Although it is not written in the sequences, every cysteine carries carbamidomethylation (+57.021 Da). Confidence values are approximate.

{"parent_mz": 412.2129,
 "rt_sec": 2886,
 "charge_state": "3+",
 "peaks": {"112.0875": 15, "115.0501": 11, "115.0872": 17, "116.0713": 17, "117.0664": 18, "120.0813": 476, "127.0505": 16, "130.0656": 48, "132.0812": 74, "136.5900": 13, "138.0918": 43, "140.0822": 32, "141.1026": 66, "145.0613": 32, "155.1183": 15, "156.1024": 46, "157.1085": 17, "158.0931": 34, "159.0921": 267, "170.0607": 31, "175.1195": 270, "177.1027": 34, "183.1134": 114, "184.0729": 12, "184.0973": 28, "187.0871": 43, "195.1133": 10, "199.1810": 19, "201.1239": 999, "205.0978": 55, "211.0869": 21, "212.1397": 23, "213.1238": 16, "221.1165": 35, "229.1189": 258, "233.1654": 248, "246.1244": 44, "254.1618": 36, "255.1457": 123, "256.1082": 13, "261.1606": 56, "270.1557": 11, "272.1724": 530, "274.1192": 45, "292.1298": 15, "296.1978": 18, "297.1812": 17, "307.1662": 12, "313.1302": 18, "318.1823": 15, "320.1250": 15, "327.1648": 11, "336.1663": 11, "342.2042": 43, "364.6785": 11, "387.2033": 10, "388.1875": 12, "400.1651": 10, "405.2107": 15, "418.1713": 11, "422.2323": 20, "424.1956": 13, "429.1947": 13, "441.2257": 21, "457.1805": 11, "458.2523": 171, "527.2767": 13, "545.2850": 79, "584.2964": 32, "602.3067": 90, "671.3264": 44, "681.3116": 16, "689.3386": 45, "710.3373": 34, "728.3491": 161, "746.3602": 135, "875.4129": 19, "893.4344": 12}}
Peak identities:
175.1195 y1 +R
272.1724 y2 +P
136.5900 y2^2
458.2523 y3 +W
545.2850 y4 +S
602.3067 y5 +G
689.3386 y6 +S
746.3602 y7 +G
893.4344 y8 +F
229.1189 b2 +DL
342.2042 b3 +L
157.1085 y1-H2O
158.0931 y1-NH3
254.1618 y2-H2O
255.1457 y2-NH3
441.2257 y3-NH3
221.1165 y3-NH3^2
527.2767 y4-H2O
584.2964 y5-H2O
671.3264 y6-H2O
336.1663 y6-H2O^2
728.3491 y7-H2O
364.6785 y7-H2O^2
875.4129 y8-H2O
201.1239 a2
117.0664 internal-GS-CO
127.0505 internal-GS-H2O
145.0613 internal-GS
177.1027 internal-FG-CO
205.0978 internal-FG
233.1654 internal-LF-CO
246.1244 internal-SW-CO
256.1082 internal-SW-H2O
261.1606 internal-LF
274.1192 internal-SW
292.1298 internal-FGS
318.1823 internal-LFG
418.1713 internal-SGSW
112.0875 imm. R-NH3
120.0813 imm. F
159.0921 imm. W
Sequence: DLLFGSGSWPR (0.99)
PTMs: none
Theoretical neutral mass: 1233.6142 Da
Precursor error: +2.1 ppm
Share of listed intensity explained: 83%
Taxon: Homo sapiens
Observed mass: 1233.617 Da

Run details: Sample species: Homo sapiens. Enzyme used for proteolysis: trypsin. Acquired with HCD fragmentation.